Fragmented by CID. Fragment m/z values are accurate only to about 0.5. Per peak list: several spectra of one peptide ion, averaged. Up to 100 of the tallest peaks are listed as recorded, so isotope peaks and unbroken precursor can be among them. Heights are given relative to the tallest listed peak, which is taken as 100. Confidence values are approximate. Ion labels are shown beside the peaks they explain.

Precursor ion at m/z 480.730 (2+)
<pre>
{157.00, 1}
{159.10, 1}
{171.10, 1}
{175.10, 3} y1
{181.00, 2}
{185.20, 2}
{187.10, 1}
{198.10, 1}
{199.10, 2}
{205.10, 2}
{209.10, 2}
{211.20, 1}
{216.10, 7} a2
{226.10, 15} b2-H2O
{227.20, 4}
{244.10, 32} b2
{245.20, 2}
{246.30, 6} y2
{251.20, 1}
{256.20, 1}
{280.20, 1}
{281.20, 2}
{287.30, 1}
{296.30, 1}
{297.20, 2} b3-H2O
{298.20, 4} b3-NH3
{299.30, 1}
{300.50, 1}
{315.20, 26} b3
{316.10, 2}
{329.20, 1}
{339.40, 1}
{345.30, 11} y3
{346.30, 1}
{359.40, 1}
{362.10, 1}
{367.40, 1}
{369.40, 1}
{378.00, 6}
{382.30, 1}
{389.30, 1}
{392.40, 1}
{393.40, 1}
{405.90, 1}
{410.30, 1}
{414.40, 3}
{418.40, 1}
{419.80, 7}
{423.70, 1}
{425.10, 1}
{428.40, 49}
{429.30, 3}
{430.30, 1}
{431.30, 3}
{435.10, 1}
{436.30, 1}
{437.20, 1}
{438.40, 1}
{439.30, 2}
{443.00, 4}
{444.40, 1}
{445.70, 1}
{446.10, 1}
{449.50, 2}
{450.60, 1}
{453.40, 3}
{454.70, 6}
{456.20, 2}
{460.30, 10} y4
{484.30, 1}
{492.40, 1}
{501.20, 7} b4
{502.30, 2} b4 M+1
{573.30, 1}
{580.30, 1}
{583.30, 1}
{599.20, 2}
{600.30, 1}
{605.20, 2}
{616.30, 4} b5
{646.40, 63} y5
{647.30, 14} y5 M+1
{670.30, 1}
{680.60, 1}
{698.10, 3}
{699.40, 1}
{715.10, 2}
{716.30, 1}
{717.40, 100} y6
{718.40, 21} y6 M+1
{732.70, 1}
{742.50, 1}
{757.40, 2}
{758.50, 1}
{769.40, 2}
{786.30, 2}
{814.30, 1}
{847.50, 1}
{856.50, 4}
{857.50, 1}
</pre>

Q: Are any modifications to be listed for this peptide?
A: No reportable modification.

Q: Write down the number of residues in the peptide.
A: Number of residues: 8.

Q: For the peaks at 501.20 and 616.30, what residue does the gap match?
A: Observed difference: 115.10. Matching residue: aspartate (D). Residue mass: 115.03.

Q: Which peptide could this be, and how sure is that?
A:
1. NEAWDVAR (99%)

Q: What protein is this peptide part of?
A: Chromosome partition protein MukB (mukB, P22523), residues 492 to 499.

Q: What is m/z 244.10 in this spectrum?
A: m/z 244.10 is labelled b2, which refers to the first 2 residues (NE), charge 1+.